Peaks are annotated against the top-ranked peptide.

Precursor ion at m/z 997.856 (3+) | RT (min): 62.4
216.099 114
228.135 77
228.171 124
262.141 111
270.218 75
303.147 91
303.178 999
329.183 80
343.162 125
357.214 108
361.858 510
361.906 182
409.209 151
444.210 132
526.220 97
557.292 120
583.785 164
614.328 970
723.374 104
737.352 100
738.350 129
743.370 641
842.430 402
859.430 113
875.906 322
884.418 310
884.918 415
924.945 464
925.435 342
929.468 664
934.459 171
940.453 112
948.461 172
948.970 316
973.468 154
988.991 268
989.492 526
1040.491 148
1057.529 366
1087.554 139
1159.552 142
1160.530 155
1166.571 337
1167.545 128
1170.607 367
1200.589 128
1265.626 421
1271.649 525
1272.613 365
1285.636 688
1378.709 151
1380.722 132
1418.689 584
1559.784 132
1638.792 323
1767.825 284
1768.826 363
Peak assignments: 303.178 [y2] | 614.328 [y5] | 743.370 [y6] | 842.430 [y7] | 929.468 [y8] | 1057.529 [y9] | 1170.607 [y10] | 1285.636 [y11] | 738.350 [b6] | 1166.571 [b10] | 583.785 [b10 2+] | 1265.626 [b11] | 1378.709 [b12] | 1040.491 [y9-NH3] | 1380.722 [y12-H2O] | 216.099 [int TN] | 228.135 [int NL] | 329.183 [int ITN] | 343.162 [int NID] | 444.210 [int TNID]
Suggested sequence: KNFSFNSNNLVITNIDIQSVEPVDQR (confidence 90%)
Mods: none
Calculated monoisotopic mass: 2990.5098 Da
Share of listed intensity explained: 45%
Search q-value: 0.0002
Protein: Major vault protein alpha (mvpA, P34118)
Position in protein: 598-623
Species: Dictyostelium discoideum
Residues whose order the peaks leave open: K1-N6, S7-L10, T13-I15, P22-D24, Q25-R26

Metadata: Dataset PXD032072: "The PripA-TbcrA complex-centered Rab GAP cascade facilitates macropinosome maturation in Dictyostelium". organism=Dictyostelium discoideum. The study identifies the PripA-TbcrA complex acting as a Rab GAP cascade during macropinosome maturation in Dictyostelium. Proteins bound to PripA-GFP were pulled down with anti-GFP beads, separated by SDS-PAGE, and each lane was cut into three slices for LC-MS/MS. Enzymatic digestion was performed using trypsin. The spectra come from Q Exactive, and fragmentation was by HCD.